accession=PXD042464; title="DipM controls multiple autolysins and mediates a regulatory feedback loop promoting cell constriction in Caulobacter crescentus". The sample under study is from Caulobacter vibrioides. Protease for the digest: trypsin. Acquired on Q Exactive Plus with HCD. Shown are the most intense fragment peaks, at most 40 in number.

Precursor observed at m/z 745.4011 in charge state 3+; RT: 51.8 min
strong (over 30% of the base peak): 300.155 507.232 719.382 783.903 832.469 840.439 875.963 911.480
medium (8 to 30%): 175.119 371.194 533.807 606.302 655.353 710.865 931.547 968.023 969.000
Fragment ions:
| m/z | ion |
|---|---|
| 175.12 | y1 |
| 533.81 | y11++ |
| 655.35 | y13++ |
| 719.38 | y14++ |
| 783.90 | y15++ |
| 840.44 | y16++ |
| 875.96 | y17++ |
| 911.48 | y18++ |
| 968.02 | y19++ |
| 300.16 | b3 |
| 710.87 | y14-NH3++ |
| 371.19 | internal LEQ |
Proposed sequence: ADLLAALEQNEASAPAARPGLR
Reliability: 90%
PTMs: none; Calculated monoisotopic mass: 2233.1815 Da; Protein: Bifunctional uridylyltransferase/uridylyl-removing enzyme (glnD, B8GWX0); Location: 911-932